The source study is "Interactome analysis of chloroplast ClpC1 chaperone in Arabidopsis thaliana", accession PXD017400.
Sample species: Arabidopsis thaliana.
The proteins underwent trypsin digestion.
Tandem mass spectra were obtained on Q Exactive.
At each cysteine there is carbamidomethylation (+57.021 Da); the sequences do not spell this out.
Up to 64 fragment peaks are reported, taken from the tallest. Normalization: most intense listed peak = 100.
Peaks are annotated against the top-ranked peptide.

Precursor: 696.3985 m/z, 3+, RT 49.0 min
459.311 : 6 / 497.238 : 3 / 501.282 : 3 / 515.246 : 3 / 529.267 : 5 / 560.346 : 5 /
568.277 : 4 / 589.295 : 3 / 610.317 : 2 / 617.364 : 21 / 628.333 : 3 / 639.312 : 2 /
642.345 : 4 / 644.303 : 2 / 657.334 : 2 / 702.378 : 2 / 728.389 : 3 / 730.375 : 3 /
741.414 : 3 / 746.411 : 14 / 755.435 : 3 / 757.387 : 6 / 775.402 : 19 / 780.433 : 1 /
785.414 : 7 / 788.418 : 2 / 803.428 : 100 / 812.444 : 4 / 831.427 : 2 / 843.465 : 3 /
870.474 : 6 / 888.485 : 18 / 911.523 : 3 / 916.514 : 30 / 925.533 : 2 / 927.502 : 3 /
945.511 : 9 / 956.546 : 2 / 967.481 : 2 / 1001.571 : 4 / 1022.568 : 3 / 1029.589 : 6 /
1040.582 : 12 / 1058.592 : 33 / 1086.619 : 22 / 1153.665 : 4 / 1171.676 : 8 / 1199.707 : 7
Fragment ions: 560.35 y6 | 617.36 y7 +G | 746.41 y8 +E | 803.43 y9 +G | 916.51 y10 +I | 1029.59 y11 +L | 1086.62 y12 +G | 1199.71 y13 +L | 775.40 b7 | 888.49 b8 +L | 1001.57 b9 +L | 1058.59 b10 +G | 1171.68 b11 +L | 785.41 y9-H2O | 644.30 b6-H2O | 757.39 b7-H2O | 870.47 b8-H2O | 1040.58 b10-H2O | 1153.67 b11-H2O
Plausible peptides:
1. FVGTEQILLGLIGEGTGIAAK	0.90
PTMs: none; Molecular formula: C95H159N23O29; Monoisotopic mass: 2086.1674 Da; Precursor mass error: +3.0 ppm; Share of listed intensity explained: 78%; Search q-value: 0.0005; Neutral mass: 2086.174 Da; Order taken from the database: F1-I7, T16-K21